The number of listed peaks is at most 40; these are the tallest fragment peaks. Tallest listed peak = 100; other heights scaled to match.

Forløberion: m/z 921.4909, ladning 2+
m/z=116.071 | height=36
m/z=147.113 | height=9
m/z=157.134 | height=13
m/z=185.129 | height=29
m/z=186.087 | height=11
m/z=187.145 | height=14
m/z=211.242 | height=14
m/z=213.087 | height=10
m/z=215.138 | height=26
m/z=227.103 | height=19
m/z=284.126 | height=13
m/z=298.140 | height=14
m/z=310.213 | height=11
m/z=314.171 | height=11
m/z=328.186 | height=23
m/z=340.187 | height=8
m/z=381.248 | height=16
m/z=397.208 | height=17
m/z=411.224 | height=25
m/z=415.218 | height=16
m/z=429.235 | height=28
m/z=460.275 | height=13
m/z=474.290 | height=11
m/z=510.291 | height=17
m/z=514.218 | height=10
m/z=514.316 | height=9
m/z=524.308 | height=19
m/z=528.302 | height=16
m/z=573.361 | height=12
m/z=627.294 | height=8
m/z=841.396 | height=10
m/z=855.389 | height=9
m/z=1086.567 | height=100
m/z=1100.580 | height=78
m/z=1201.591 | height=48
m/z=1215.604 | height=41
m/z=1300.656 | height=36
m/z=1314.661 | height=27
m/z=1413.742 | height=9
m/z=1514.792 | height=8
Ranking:
1. LAE[Methyl]TLVDPETGEILAEK | probable, 85%
Chemical formula: C81H136N18O30 | Precursor mass error: +0.1 ppm | Intensity explained: 56% | Bond coverage: 9 of 16 | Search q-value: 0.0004 | Measured neutral mass: 1840.967 Da | Residues whose order the peaks leave open: L1-A2, P8-E12, L14-E16
Assignments:
m/z=116.071 | height=36 | id=?
m/z=147.113 | height=9 | id=y1
m/z=157.134 | height=13 | id=a2
m/z=185.129 | height=29 | id=b2
m/z=186.087 | height=11 | id=?
m/z=187.145 | height=14 | id=int. TL-CO
m/z=211.242 | height=14 | id=?
m/z=213.087 | height=10 | id=int. DP
m/z=215.138 | height=26 | id=int. TL
m/z=227.103 | height=19 | id=int. PE
m/z=284.126 | height=13 | id=?
m/z=298.140 | height=14 | id=?
m/z=310.213 | height=11 | id=?
m/z=314.171 | height=11 | id=int. LAE
m/z=328.186 | height=23 | id=b3
m/z=340.187 | height=8 | id=?
m/z=381.248 | height=16 | id=?
m/z=397.208 | height=17 | id=?
m/z=411.224 | height=25 | id=b4-H2O
m/z=415.218 | height=16 | id=?
m/z=429.235 | height=28 | id=b4
m/z=460.275 | height=13 | id=y4
m/z=474.290 | height=11 | id=?
m/z=510.291 | height=17 | id=?
m/z=514.218 | height=10 | id=int. PETGE
m/z=514.316 | height=9 | id=?
m/z=524.308 | height=19 | id=b5-H2O
m/z=528.302 | height=16 | id=?
m/z=573.361 | height=12 | id=y5
m/z=627.294 | height=8 | id=int. PETGEI
m/z=841.396 | height=10 | id=?
m/z=855.389 | height=9 | id=?
m/z=1086.567 | height=100 | id=y10
m/z=1100.580 | height=78 | id=?
m/z=1201.591 | height=48 | id=y11
m/z=1215.604 | height=41 | id=?
m/z=1300.656 | height=36 | id=y12
m/z=1314.661 | height=27 | id=?
m/z=1413.742 | height=9 | id=y13
m/z=1514.792 | height=8 | id=y14

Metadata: Taxonomy: Bacillus subtilis subsp. subtilis str. 168. The sample: strain: 168. Digested with trypsin. The mass spectrometer used for acquisition was Q Exactive.